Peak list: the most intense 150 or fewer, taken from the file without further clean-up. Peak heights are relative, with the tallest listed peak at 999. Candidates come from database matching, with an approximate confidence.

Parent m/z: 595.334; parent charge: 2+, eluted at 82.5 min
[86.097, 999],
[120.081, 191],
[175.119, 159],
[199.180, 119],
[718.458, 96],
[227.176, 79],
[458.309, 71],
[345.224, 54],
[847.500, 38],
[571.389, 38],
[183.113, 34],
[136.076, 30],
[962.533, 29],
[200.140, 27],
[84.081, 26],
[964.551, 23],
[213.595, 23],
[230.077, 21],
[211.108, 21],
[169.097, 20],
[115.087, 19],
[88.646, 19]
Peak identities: 86.097: imm L/I, 120.081: imm F, 175.119: y1, 199.180: internal LL-CO, 200.140: a2, 211.108: b2-NH3, 227.176: internal LL, 230.077: internal ND, 345.224: y3, 458.309: y4, 571.389: y5, 718.458: y6, 847.500: y7, 962.533: y8
First choice: INDEFLLAVR [0.99]
Modified residues: none
Chemical formula: C54H88N14O16
Calculated mass: 1188.6503 Da
Backbone bonds with an ion: 7 of 9
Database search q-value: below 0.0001
Precursor neutral mass: 1188.653 Da

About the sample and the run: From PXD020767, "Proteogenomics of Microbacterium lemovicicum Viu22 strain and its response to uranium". The origin of the sample is Microbacterium sp. LEw-1055. The sample: strain: Viu22. The digest was prepared with trypsin. The spectra were recorded on Q Exactive HF.